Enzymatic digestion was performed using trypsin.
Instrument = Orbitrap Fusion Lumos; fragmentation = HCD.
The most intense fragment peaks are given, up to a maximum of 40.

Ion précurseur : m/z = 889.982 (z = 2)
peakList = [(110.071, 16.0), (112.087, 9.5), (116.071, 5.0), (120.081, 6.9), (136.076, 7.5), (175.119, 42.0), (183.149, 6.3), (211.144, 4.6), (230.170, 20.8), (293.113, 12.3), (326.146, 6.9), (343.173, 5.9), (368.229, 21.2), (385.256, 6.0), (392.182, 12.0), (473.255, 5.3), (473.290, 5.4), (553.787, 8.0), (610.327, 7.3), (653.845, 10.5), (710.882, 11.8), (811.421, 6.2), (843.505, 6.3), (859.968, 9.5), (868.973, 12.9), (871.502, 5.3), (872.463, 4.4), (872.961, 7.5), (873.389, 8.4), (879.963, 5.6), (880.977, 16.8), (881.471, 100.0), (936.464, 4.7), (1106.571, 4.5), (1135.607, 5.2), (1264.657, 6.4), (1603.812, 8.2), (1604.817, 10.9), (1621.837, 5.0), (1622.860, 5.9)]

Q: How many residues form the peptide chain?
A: Its length is 13 residues.

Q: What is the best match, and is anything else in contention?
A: {"[TMT6plex]-EREYEAVLSLGQR": "99%"}

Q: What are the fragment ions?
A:
mz,ion
881.471,prec-NH3 2+
175.119,y1
230.170,whole tag
880.977,prec-H2O 2+
293.113,EY internal
710.882,y12 2+
653.845,b9 2+
112.087,imm(R-NH3)
553.787,b7 2+
136.076,imm(Y)
610.327,b8 2+
1264.657,y11
843.505,y8
343.173,y3-NH3
473.290,y4
1135.607,y10
936.464,b5
1106.571,b7